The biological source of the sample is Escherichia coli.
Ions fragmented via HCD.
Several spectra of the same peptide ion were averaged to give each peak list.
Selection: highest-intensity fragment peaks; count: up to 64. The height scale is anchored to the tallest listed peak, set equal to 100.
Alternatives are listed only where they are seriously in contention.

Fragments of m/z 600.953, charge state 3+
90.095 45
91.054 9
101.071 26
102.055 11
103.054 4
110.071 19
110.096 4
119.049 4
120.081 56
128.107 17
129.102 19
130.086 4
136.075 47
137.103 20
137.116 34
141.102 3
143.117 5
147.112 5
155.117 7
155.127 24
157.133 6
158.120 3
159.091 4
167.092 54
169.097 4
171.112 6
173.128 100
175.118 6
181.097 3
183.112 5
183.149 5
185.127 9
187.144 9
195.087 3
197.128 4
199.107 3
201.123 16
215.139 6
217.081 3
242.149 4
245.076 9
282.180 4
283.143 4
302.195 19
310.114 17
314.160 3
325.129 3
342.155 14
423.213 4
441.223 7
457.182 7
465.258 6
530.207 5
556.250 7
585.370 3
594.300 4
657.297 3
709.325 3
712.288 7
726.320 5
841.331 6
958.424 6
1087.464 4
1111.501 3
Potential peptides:
* TVVFH(+57.02)DTSVD(+57.02)EYFK: 0.15
* TVVFH(+57.02)DTSVDE(+57.02)YFK: 0.15
* TVVFH(+57.02)D(+57.02)TSVDEYFK: 0.15
Too few site-determining ions to place the modification firmly.
Fragment assignments for the leading candidate:
90.095 45 ?
91.054 9 ?
101.071 26 ?
102.055 11 imm. E
103.054 4 ?
110.071 19 imm. H
110.096 4 ?
119.049 4 ?
120.081 56 imm. F
128.107 17 ?
129.102 19 y1-H2O
130.086 4 y1-NH3
136.075 47 imm. Y
137.103 20 ?
137.116 34 ?
141.102 3 ?
143.117 5 ?
147.112 5 y1
155.117 7 ?
155.127 24 ?
157.133 6 ?
158.120 3 ?
159.091 4 ?
167.092 54 ?
169.097 4 ?
171.112 6 ?
173.128 100 a2
175.118 6 ?
181.097 3 ?
183.112 5 b2-H2O
183.149 5 ?
185.127 9 ?
187.144 9 ?
195.087 3 ?
197.128 4 ?
199.107 3 ?
201.123 16 b2
215.139 6 ?
217.081 3 ?
242.149 4 ?
245.076 9 ?
282.180 4 b3-H2O
283.143 4 ?
302.195 19 ?
310.114 17 ?
314.160 3 ?
325.129 3 ?
342.155 14 ?
423.213 4 ?
441.223 7 internal-VFH(+57.02)
457.182 7 internal-FH(+57.02)D
465.258 6 ?
530.207 5 ?
556.250 7 internal-VFH(+57.02)D
585.370 3 ?
594.300 4 ?
657.297 3 ?
709.325 3 ?
712.288 7 ?
726.320 5 ?
841.331 6 ?
958.424 6 ?
1087.464 4 ?
1111.501 3 ?